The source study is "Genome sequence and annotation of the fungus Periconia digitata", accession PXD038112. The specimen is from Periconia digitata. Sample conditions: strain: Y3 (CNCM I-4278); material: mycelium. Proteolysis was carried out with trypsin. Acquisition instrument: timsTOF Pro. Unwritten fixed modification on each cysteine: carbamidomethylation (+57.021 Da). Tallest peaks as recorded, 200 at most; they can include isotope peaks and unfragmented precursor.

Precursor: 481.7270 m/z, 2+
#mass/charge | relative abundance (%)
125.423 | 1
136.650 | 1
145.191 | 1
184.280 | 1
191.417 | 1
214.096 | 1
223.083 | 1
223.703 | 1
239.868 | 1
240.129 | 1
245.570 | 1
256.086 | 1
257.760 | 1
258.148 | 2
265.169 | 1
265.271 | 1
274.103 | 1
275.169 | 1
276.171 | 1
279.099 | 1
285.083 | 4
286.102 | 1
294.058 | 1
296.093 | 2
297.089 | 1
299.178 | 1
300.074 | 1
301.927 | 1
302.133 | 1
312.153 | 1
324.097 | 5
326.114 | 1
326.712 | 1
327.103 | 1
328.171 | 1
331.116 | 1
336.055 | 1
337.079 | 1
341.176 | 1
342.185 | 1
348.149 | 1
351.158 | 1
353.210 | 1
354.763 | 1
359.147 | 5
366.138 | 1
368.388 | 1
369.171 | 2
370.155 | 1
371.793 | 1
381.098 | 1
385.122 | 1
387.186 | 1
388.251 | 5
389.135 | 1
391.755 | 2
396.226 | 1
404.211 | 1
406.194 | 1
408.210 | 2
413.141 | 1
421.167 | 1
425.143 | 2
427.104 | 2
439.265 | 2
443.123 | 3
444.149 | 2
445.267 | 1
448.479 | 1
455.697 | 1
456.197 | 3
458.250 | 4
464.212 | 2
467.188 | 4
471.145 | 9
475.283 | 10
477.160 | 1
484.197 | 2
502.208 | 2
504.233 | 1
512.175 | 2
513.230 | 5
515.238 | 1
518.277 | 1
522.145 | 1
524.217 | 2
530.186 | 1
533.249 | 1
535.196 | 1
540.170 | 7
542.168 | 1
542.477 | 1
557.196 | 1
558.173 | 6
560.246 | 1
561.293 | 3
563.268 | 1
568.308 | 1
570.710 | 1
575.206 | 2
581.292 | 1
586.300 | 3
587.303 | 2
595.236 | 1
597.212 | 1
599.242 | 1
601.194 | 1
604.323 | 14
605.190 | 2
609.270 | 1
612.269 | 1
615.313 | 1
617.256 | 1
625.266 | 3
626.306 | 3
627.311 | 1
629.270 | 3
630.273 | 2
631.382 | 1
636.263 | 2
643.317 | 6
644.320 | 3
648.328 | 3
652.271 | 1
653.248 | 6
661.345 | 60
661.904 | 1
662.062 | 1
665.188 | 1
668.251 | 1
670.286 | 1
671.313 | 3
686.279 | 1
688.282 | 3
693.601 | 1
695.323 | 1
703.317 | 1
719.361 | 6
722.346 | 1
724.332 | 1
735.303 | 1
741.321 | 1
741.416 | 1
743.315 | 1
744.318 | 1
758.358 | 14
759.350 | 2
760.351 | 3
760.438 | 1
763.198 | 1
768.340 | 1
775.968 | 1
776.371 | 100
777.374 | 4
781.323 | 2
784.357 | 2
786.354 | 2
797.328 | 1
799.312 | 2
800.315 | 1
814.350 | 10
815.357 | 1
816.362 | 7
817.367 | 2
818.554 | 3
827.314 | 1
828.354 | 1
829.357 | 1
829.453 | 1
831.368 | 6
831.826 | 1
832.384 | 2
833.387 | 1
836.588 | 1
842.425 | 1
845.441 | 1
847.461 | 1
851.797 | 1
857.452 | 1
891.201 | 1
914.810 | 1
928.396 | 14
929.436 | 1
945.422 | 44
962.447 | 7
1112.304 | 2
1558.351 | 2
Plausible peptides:
  WDGESLQK (very high, 99%)
Calculated mass: 961.4505 Da; Error: -11.5 ppm; Cleavages seen: 6 of 7; Residues whose order the peaks leave open: Q7-K8
Marked peaks: 776.371 y7, 661.345 y6, 758.358 y7-H2O, 604.323 y5, 475.283 y4, 962.447 precursor, 388.251 y3, 777.374 y7 13C, 688.282 b6, 575.206 b5, 799.312 b7-NH3, 759.350 y7-NH3, 275.169 y2, 274.103 GES internal, 800.315 b7-NH3 13C, 387.186 GESL internal, 557.196 b5-H2O, 276.171 y2 13C